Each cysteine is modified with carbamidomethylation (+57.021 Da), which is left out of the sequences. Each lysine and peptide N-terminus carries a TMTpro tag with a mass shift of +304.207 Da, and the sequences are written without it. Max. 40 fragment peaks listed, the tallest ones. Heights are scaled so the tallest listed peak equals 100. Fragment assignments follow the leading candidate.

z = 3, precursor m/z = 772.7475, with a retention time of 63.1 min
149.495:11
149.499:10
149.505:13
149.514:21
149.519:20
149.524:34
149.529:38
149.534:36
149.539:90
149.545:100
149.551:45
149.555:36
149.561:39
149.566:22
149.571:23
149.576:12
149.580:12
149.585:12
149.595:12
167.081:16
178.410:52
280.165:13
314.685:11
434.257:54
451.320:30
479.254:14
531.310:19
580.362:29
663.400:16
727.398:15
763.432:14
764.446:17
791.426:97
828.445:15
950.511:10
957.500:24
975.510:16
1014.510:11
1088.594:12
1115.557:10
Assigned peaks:
| m/z | ion |
|---|---|
| 451.320 | y1 +K |
| 580.362 | y2 +E |
| 727.398 | y3 +M[Oxidation] |
| 828.445 | y4 +T |
| 1014.510 | y6 +DA |
| 1115.557 | y7 +T |
| 434.257 | b1 +E |
| 531.310 | b2 +P |
| 791.426 | b4 +PY |
| 975.510 | b6 +PS |
| 1088.594 | b7 +I |
| 663.400 | y3-CH4SO |
| 764.446 | y4-CH4SO |
| 950.511 | y6-CH4SO |
| 957.500 | b6-H2O |
| 763.432 | a4 |
ID: EPPYPSILTDATM[Oxidation]EK (very high)
Modified residues: oxidation on M13
Elemental formula: C91[13C]14H168N18[15N]4O33S
Backbone bonds with an ion: 11 of 14
Protein: Pleckstrin homology domain-containing family M member 2 (PLEKHM2, Q8IWE5)
Position in protein: 708-722
Organism: Homo sapiens
Observed mass: 2315.221 Da
Residues whose order the peaks leave open: P3-Y4, P5-S6, D10-A11

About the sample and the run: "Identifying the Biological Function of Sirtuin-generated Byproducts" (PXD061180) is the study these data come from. Material from Homo sapiens was analysed. Sample conditions: strain: HCT116; material: cell lysate; extract: soluble fraction after 48-58 °C heat gradient; multiplexed treatments: water control, O-acetyl-ADP-ribose, ADP-ribose, nicotinamide, NAD, AMP (1 mM each). Enzyme: trypsin. Run on Orbitrap Fusion Lumos, fragmented with HCD.